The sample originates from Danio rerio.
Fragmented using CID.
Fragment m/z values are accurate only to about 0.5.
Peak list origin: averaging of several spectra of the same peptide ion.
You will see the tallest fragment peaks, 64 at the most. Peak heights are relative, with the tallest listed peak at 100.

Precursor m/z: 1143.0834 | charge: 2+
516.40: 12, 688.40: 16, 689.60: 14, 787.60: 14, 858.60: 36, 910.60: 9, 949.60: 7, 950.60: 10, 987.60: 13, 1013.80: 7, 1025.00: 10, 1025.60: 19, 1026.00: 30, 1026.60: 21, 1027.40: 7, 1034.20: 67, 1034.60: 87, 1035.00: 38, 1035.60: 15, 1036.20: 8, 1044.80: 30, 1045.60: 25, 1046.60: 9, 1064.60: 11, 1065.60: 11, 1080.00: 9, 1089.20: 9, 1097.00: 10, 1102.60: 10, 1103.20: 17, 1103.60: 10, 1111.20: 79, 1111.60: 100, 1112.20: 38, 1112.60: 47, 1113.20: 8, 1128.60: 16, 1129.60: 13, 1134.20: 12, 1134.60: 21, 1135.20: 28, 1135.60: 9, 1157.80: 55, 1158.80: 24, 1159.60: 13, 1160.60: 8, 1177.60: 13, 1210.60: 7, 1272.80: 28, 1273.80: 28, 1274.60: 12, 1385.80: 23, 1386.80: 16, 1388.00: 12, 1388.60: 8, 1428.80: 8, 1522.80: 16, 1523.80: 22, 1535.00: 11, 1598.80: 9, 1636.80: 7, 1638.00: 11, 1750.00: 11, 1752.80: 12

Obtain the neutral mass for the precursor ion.
2284.152 Da, i.e. (m/z − 1.00728) × 2.

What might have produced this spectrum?
M(+15.99)APGYLNHLDLGEAVATLVER
Estimated probability: 0.99

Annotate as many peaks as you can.
516.40 y4 | 688.40 y6 | 787.60 y7 | 858.60 y8 | 987.60 y9 | 1044.80 y10 | 1157.80 y11 | 1272.80 y12 | 1385.80 y13 | 1522.80 y14 | 1636.80 y15 | 1750.00 y16 | 1034.20 y19++ | 1013.80 b9 | 1128.60 b10 | 1026.60 y10-H2O | 1111.60 b10-NH3 | 1752.80 b17-NH3 | 1134.20 precursor-H2O++ | 1027.40 y10-H2O isotope | 1129.60 b10 isotope | 1158.80 y11 isotope | 1386.80 y13 isotope

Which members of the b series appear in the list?
b9 and b10.

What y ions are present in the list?
y4, y6, y7, y8, y9, y10, y11, y12, y13, y14, y15, y16 and y19.